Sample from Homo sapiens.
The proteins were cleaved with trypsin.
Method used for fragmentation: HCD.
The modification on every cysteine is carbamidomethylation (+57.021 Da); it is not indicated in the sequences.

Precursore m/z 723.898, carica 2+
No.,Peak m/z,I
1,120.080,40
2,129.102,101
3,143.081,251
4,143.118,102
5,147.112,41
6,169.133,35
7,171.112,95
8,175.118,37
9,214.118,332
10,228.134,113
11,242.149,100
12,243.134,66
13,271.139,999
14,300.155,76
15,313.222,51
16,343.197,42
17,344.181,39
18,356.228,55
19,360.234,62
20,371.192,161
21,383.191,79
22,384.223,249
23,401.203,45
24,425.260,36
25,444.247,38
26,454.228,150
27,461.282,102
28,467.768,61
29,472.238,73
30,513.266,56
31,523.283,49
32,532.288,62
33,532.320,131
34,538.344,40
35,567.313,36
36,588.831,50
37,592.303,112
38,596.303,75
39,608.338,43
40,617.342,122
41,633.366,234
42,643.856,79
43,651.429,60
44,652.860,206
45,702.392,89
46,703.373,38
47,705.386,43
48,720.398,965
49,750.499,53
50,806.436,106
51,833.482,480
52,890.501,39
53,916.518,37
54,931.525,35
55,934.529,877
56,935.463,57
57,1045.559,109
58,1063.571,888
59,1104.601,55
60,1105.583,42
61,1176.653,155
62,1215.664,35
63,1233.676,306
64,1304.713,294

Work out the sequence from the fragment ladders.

For precursor m/z 723.898 and charge 2+: neutral mass 1445.781 Da.

The y-ion series, read from the C-terminus, with a start of 19.018 (water plus a proton):
y1 147.112: +128.094 = K
y3 360.234: +213.122 = perhaps G + R, or N + V (order unknown)
y4 461.282: +101.048 = T
y5 532.320: +71.038 = A
y6 633.366: +101.046 = T
y7 720.398: +87.032 = S
y8 833.482: +113.084 = L/I
y9 934.529: +101.047 = T
y10 1063.571: +129.042 = E
y11 1176.653: +113.082 = L/I
y12 1233.676: +57.023 = G
y13 1304.713: +71.037 = A
End of the y ladder to MH+: 142.08 = a mass that would fit A + A

With a proton (1.007) as the starting point, the b ladder from the N-terminus reads:
b 143.081: +142.074 = a mass that would fit A + A
b 214.118: +71.037 = A
b 271.139: +57.021 = G
b 384.223: +113.084 = L/I
b 513.266: +129.043 = E

Partial sequence: [142.074]AGLETLSTAT[213.122]K. L stands for leucine or isoleucine, which have the same mass.

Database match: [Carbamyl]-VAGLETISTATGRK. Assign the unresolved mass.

- [Carbamyl]-V: calculated 142.074, observed 142.074
- GR: calculated 213.123, observed 213.122
Its calculated mass is 1445.784 Da, and the precursor gives 1445.781.

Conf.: high, 99%
Assignments: y1-H2O = 129.102, b1 = 143.081, int GL-CO = 143.118, y1 = 147.112, int GL = 171.112, b2 = 214.118, int AGL = 242.149, int LE = 243.134, b3 = 271.139, int GLE = 300.155, int LET = 344.181, a4 = 356.228, y3 = 360.234, int AGLE = 371.192, b4 = 384.223, int GLET = 401.203, y4 = 461.282, y9++ = 467.768, b5 = 513.266, y10-H2O++ = 523.283, y10++ = 532.288, y5 = 532.320, y11++ = 588.831, b6-H2O = 596.303, y12-H2O++ = 608.338, y12++ = 617.342, y6 = 633.366, y13-H2O++ = 643.856, y13++ = 652.860, y7-H2O = 702.392, y7-NH3 = 703.373, y7 = 720.398, y8 = 833.482, y9-H2O = 916.518, y9 = 934.529, y10-H2O = 1045.559, y10 = 1063.571, y11 = 1176.653, y12-H2O = 1215.664, y12 = 1233.676, y13 = 1304.713